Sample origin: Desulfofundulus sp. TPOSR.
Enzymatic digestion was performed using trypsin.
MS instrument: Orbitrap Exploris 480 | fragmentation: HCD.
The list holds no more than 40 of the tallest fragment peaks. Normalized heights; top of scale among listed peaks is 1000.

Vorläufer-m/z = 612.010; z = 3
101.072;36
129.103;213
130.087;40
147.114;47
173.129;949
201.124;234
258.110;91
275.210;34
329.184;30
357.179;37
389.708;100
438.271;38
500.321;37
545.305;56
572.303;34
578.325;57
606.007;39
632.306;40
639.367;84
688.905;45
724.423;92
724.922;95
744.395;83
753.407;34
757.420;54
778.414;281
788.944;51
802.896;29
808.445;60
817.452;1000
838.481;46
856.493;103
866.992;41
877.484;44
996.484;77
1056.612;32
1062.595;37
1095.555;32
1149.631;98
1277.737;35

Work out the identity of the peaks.
147.114 [y1], 275.210 [y2], 438.271 [y3], 778.414 [y6], 389.708 [y6^2+], 877.484 [y7], 1062.595 [y9], 1149.631 [y10], 1277.737 [y11], 639.367 [y11^2+], 688.905 [y12^2+], 724.423 [y13^2+], 788.944 [y14^2+], 817.452 [y15^2+], 545.305 [y15^3+], 866.992 [y16^2+], 578.325 [y16^3+], 201.124 [b2], 1056.612 [b11], 129.103 [y1-H2O], 130.087 [y1-NH3], 808.445 [y15-H2O^2+], 173.129 [a2], 606.007 [precursor-H2O^3+], 258.110 [int. GEA], 357.179 [int. VGEA], 632.306 [int. PNEYK], 724.922 [y13^2+ isotope]

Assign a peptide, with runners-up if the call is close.
1) TVGEAVKSGKVPNEYKK | high, 99%